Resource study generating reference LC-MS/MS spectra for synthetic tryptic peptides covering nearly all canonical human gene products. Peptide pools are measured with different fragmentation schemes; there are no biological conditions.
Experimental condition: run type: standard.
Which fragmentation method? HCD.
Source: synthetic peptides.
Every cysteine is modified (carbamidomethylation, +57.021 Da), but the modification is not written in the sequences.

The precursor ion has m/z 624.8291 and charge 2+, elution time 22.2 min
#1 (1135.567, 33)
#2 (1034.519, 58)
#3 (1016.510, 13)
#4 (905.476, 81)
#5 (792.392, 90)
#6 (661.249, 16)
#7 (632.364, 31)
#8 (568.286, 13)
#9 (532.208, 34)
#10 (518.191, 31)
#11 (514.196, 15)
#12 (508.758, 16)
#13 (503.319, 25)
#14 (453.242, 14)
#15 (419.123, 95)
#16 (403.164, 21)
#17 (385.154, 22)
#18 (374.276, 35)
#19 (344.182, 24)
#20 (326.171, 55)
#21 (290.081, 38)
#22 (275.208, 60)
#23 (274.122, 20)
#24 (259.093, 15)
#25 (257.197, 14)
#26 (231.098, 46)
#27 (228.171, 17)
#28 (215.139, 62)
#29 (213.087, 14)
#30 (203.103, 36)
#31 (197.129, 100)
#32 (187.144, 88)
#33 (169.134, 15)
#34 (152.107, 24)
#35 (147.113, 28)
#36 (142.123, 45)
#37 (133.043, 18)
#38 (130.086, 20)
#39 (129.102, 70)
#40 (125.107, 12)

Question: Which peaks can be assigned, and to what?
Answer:
147.113 → y1
275.208 → y2
374.276 → y3
503.319 → y4
632.364 → y5
792.392 → y6
905.476 → y7
453.242 → y7(2+)
1034.519 → y8
1135.567 → y9
568.286 → y9(2+)
215.139 → b2
344.182 → b3
129.102 → y1-H2O
130.086 → y1-NH3
257.197 → y2-H2O
1016.510 → y8-H2O
508.758 → y8-H2O(2+)
197.129 → b2-H2O
326.171 → b3-H2O
187.144 → a2
203.103 → internal TE-CO
213.087 → internal TE-H2O
228.171 → internal VK
231.098 → internal TE
259.093 → internal EE
274.122 → internal LC
290.081 → internal CE
385.154 → internal ELC-H2O
403.164 → internal ELC
419.123 → internal CEE
518.191 → internal CEEV
532.208 → internal ELCE
133.043 → C(cam) immonium

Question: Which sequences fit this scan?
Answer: LTELCEEVKK, confident